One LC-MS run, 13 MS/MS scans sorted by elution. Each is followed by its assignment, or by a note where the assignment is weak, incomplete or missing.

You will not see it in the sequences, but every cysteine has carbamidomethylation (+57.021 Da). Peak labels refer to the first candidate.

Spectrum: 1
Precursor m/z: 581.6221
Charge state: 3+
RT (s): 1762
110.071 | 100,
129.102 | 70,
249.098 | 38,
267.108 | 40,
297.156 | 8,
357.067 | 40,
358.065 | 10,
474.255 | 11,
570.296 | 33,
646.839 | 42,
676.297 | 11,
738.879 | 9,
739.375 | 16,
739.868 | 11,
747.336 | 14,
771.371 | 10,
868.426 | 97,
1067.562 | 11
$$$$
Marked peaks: 570.30 (y5), 771.37 (y7), 868.43 (y8), 1067.56 (y10), 646.84 (y12(2+)), 738.88 (y14(2+)), 267.11 (b2), 676.30 (b6), 747.34 (b7), 249.10 (b2-18), 297.16 (internal PQA), 110.07 (immonium H), 739.38 (y14(2+) 13C)
ID: [Acetyl]-SHPSPQAKPSNPSNPR [probable]
Mass error: -2.9 ppm

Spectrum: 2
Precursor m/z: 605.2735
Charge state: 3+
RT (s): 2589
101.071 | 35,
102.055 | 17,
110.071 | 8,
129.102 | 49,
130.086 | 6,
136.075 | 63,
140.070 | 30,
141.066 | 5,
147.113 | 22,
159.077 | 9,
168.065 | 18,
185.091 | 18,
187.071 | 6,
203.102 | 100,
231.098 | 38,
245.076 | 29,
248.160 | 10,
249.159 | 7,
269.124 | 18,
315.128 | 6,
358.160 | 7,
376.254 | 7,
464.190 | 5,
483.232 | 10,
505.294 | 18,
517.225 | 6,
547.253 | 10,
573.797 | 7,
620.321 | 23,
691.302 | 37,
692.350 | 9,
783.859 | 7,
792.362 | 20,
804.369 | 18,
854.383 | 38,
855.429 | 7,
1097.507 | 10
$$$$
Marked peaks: 147.11 (y1), 248.16 (y2), 376.25 (y3), 505.29 (y4), 620.32 (y5), 1097.51 (y9), 792.36 (y14(2+)), 231.10 (b2), 517.23 (b5), 129.10 (y1-18), 130.09 (y1-17), 483.23 (y8-17(2+)), 783.86 (y14-17(2+)), 203.10 (a2), 141.07 (internal GT-18), 159.08 (internal GT), 187.07 (internal EG), 245.08 (internal DE), 315.13 (internal ADQ), 101.07 (immonium Q), 102.06 (immonium E), 136.08 (immonium Y)
ID: TEGTQEADQYADEKTK [secure]
Mass error: -1.5 ppm

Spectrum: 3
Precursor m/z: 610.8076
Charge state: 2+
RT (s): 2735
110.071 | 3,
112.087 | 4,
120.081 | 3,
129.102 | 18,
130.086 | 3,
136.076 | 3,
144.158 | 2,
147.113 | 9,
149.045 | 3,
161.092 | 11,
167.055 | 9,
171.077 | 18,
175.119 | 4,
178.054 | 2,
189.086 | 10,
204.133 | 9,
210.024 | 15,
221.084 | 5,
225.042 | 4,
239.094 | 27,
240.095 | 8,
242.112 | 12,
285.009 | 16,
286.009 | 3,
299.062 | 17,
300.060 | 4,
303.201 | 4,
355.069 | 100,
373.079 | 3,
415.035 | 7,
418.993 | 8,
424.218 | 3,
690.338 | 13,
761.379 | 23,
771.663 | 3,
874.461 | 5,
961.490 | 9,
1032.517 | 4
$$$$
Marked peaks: 147.11 (y1), 204.13 (y2), 303.20 (y3), 690.34 (y7), 761.38 (y8), 874.46 (y9), 961.49 (y10), 189.09 (b2), 129.10 (y1-18), 130.09 (y1-17), 171.08 (b2-18), 242.11 (b3-18), 161.09 (a2)
ID: TSASLASGNEVGK [secure]
Mass error: -3.1 ppm

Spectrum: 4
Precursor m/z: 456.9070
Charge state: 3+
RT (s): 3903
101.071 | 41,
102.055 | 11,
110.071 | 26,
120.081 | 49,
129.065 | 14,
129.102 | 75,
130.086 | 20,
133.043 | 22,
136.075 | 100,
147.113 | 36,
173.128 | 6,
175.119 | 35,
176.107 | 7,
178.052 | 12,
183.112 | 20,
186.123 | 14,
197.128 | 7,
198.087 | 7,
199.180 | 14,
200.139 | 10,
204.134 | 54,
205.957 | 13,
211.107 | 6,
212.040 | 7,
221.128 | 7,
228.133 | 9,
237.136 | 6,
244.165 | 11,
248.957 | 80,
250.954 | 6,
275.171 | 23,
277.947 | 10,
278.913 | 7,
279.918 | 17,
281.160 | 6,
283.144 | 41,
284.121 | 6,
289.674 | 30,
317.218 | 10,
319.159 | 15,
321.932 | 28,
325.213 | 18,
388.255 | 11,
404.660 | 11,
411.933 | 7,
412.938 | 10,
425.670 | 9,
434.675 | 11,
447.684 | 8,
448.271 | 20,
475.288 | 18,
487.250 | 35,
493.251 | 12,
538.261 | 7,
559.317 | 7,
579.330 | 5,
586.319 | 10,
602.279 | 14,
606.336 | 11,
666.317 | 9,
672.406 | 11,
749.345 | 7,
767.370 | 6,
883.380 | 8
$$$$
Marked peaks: 147.11 (y1), 204.13 (y2), 275.17 (y3), 388.26 (y4), 475.29 (y5), 129.07 (b2), 228.13 (b3), 493.25 (b5), 606.34 (b6), 129.10 (y1-18), 130.09 (y1-17), 186.12 (y2-18), 586.32 (y6-17), 749.35 (b7-17), 101.07 (a2), 200.14 (a3), 110.07 (immonium H), 133.04 (immonium C(cam))
ID: GAVHQLCQSLAGK [secure]
Mass error: +0.9 ppm

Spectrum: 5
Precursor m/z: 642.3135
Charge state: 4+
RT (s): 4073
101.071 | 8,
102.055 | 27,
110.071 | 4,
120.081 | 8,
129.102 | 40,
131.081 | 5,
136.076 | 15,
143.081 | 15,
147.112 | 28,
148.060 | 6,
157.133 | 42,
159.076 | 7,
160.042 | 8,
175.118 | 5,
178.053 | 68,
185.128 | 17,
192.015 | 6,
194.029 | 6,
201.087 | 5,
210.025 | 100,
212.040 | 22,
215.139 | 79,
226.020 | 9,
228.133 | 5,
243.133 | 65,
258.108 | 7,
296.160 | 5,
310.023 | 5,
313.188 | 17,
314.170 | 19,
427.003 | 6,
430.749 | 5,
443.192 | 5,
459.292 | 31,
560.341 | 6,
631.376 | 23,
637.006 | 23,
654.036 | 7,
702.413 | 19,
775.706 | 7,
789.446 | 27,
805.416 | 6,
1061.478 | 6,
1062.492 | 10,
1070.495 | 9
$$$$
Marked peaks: 147.11 (y1), 459.29 (y4), 560.34 (y5), 631.38 (y6), 702.41 (y7), 789.45 (y8), 430.75 (y9(2+)), 1070.50 (y21(2+)), 243.13 (b2), 314.17 (b3), 129.10 (y1-18), 296.16 (b3-18), 215.14 (a2), 313.19 (internal PSK), 102.06 (immonium E)
ID: LEAIEDDSVKETDSSSASAATPSKK [probable]
Mass error: -1.7 ppm

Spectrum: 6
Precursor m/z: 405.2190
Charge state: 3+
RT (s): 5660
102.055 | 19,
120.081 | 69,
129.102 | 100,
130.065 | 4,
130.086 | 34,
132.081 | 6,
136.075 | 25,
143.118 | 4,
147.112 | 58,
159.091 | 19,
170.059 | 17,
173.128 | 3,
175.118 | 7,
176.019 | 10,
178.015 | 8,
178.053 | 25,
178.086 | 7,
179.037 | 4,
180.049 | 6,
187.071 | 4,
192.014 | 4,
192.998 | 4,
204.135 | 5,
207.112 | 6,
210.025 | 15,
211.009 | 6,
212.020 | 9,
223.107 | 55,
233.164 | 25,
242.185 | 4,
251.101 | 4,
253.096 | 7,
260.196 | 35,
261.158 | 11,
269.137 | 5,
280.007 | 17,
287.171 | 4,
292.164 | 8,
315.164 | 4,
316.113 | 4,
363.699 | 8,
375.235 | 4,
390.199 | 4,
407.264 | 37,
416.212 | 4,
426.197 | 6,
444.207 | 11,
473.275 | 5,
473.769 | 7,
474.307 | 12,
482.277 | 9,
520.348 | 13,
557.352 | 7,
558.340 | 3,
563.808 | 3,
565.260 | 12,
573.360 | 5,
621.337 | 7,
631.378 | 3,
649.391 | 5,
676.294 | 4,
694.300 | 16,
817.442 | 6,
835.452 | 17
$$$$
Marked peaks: 147.11 (y1), 260.20 (y2), 407.26 (y3), 204.14 (y3(2+)), 520.35 (y4), 694.30 (b6), 129.10 (y1-18), 130.09 (y1-17), 242.19 (y2-18), 676.29 (b6-18), 120.08 (immonium F), 136.08 (immonium Y)
ID: LYTNDSIFLK [probable]
Mass error: -3.2 ppm

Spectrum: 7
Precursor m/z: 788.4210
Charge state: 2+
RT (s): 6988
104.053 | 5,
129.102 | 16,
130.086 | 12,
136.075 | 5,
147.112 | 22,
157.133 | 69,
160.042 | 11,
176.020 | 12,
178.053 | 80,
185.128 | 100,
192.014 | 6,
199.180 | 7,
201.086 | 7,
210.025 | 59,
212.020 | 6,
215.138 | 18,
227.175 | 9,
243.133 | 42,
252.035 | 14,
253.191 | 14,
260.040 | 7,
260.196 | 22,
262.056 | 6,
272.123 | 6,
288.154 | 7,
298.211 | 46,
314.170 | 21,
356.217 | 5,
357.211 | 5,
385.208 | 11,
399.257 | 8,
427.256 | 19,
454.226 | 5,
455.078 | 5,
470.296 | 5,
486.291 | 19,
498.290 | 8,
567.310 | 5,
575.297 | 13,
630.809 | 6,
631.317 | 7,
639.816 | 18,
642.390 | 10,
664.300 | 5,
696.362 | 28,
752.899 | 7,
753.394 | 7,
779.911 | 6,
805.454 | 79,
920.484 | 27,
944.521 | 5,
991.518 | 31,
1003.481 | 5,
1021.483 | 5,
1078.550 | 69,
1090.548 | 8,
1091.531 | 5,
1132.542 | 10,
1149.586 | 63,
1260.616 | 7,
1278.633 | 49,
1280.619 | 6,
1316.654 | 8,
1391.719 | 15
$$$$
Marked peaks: 991.52 (y8), 1149.59 (y10), 575.30 (y10(2+)), 1278.63 (y11), 639.82 (y11(2+)), 1391.72 (y12), 696.36 (y12(2+)), 185.13 (b2), 298.21 (b3), 427.26 (b4), 1260.62 (y11-18), 630.81 (y11-18(2+)), 567.31 (b6-18), 157.13 (a2), 399.26 (a4), 779.91 (p-17(2+)), 314.17 (internal AIE), 104.05 (immonium M)
ID: LAIEGTIIM[Oxidation]SENLR [probable]
Mass error: -4.0 ppm

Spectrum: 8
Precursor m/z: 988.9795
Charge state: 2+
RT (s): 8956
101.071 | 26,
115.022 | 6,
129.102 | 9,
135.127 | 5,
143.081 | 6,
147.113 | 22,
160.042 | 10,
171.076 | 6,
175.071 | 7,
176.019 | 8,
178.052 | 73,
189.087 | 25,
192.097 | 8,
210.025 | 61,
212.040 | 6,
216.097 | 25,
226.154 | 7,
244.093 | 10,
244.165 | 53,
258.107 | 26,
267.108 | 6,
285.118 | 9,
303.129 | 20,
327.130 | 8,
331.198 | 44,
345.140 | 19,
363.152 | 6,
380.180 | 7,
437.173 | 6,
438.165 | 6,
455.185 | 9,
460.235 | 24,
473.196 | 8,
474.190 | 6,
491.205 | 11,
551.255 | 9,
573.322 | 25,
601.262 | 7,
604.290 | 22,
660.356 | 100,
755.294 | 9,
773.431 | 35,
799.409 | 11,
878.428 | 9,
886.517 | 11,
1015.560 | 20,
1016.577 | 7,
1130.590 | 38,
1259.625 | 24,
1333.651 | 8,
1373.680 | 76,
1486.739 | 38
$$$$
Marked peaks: 147.11 (y1), 244.17 (y2), 216.10 (b3), 303.13 (b4), 491.21 (b6), 129.10 (y1-18), 226.15 (y2-18), 285.12 (b4-18), 473.20 (b6-18), 363.15 (internal STSS), 101.07 (immonium Q)
ID: GSASTSSSAEQPLGITQMPK [probable]
Mass error: -3.9 ppm

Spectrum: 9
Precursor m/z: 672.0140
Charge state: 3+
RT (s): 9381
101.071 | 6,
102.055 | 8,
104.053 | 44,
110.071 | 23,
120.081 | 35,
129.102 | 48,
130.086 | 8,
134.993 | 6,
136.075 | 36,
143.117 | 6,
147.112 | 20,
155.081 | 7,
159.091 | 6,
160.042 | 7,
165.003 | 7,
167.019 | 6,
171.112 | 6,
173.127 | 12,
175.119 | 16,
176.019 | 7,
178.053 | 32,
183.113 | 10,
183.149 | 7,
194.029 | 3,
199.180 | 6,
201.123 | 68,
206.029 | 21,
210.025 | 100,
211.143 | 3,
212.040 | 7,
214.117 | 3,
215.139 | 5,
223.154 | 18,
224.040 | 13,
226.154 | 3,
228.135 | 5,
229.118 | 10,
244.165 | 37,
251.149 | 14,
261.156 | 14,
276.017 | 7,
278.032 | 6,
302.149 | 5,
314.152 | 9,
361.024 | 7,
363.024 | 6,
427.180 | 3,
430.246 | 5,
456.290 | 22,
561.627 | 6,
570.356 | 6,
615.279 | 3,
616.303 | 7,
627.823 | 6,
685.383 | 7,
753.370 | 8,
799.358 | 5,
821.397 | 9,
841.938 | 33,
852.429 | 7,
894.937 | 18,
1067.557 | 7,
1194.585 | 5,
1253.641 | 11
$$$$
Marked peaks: 147.11 (y1), 244.17 (y2), 570.36 (y5), 685.38 (y6), 1067.56 (y10), 1253.64 (y12), 841.94 (y16(2+)), 561.63 (y16(3+)), 201.12 (b2), 129.10 (y1-18), 130.09 (y1-17), 226.15 (y2-18), 183.11 (b2-18), 314.15 (b3-18), 173.13 (a2), 302.15 (internal PGF), 430.25 (internal PGFK), 616.30 (internal PGFKGE), 102.06 (immonium E), 104.05 (immonium M), 120.08 (immonium F)
ID: ISMPGFKGEGPEVDVNLPK [probable]
Mass error: -2.0 ppm

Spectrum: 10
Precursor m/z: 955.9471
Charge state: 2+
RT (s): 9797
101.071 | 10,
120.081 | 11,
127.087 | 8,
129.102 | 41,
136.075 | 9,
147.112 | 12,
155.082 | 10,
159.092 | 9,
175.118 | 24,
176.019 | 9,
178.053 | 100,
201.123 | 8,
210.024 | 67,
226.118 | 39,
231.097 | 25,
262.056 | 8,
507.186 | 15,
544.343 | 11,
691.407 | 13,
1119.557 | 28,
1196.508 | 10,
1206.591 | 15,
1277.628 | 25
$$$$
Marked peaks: 147.11 (y1), 544.34 (y5), 691.41 (y6), 1119.56 (y10), 1206.59 (y11), 1277.63 (y12), 155.08 (b2), 226.12 (b3), 129.10 (y1-18), 127.09 (a2), 120.08 (immonium F)
ID: GPAFNM[Oxidation]ASPESDFGINLK [probable]
Mass error: -4.4 ppm

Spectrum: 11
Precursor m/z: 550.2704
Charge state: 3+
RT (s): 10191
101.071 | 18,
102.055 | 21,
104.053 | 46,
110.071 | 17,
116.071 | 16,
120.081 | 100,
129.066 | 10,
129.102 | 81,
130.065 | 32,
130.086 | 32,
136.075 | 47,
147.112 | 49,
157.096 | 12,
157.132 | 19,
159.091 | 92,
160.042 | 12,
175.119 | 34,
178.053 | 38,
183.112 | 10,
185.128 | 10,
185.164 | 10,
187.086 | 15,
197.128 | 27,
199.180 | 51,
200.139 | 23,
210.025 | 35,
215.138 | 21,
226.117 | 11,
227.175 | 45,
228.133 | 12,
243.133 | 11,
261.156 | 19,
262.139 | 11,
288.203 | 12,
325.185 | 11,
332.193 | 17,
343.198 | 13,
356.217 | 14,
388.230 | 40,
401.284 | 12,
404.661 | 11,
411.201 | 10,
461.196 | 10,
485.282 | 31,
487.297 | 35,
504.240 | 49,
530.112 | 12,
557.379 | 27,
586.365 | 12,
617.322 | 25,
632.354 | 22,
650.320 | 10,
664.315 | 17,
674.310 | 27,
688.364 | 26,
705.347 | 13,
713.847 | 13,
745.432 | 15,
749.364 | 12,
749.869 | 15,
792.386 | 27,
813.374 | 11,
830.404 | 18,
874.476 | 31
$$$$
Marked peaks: 147.11 (y1), 261.16 (y2), 332.19 (y3), 504.24 (y5), 617.32 (y6), 688.36 (y7), 461.20 (b4), 674.31 (b6), 830.40 (b8), 129.10 (y1-18), 130.09 (y1-17), 650.32 (y13-18(2+)), 813.37 (b8-17), 157.10 (a2), 102.06 (immonium E), 104.05 (immonium M), 120.08 (immonium F)
ID: SPFEVNVGMALGDANK [secure]
Mass error: -2.0 ppm

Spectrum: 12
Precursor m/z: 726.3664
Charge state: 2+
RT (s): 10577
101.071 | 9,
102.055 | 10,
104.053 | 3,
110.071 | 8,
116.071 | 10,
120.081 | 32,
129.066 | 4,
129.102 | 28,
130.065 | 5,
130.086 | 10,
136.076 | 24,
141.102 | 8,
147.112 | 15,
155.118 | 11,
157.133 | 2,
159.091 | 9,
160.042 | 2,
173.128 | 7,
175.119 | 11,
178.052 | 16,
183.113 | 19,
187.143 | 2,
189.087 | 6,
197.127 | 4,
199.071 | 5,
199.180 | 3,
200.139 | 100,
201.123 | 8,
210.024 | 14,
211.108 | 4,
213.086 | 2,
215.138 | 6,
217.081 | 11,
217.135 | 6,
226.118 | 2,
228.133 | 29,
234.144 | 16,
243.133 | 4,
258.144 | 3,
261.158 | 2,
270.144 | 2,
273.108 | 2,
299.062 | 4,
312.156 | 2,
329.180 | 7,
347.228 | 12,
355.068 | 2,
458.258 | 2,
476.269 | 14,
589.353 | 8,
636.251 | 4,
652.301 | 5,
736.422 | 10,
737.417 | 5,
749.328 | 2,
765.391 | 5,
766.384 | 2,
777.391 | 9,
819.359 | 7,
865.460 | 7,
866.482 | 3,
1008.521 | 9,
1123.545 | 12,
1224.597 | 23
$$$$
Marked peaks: 147.11 (y1), 261.16 (y2), 200.14 (b2), 329.18 (b3), 129.10 (y1-18), 130.09 (y1-17), 183.11 (b2-17), 312.16 (b3-17), 102.06 (immonium E), 136.08 (immonium Y)
ID: KAEEKYEALENK [uncertain]

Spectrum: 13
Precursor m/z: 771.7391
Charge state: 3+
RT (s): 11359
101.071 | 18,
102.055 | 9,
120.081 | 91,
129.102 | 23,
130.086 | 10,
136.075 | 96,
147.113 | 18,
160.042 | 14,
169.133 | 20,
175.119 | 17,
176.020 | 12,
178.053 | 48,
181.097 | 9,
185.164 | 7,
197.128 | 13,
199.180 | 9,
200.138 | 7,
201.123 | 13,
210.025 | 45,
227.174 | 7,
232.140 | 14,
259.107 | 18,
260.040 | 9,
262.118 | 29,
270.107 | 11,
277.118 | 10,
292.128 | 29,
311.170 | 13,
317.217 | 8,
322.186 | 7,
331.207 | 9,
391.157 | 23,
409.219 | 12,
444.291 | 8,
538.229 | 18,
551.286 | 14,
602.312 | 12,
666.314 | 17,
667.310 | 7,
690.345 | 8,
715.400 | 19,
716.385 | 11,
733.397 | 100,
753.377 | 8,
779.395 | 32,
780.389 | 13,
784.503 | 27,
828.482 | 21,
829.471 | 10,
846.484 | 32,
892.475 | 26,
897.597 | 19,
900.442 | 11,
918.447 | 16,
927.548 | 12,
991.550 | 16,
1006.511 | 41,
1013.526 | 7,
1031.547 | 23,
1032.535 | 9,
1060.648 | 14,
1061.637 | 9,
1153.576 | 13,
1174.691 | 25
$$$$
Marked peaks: 147.11 (y1), 317.22 (y3), 551.29 (y5), 666.31 (y6), 779.40 (y7), 892.48 (y8), 991.55 (y9), 918.45 (b8), 1031.55 (b9), 129.10 (y1-18), 130.09 (y1-17), 602.31 (y6-64), 715.40 (y7-64), 828.48 (y8-64), 927.55 (y9-64), 753.38 (b7-18), 900.44 (b8-18), 1013.53 (b9-18), 102.06 (a1), 201.12 (a2), 101.07 (immonium Q), 120.08 (immonium F), 136.08 (immonium Y)
ID: EVKDVAEFLYQVLIDSM[Oxidation]GLK [probable]
Mass error: -0.8 ppm

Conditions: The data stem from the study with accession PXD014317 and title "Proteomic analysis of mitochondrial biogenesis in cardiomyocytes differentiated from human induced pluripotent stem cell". Organisms in this study: Homo sapiens and Mus musculus. Conditions of this sample: material: iPSC-derived cardiomyocytes; time: day 13 of differentiation; extract: mitochondria-enriched protein extract. Peptides were produced with trypsin as the protease. Acquisition was done on Q Exactive.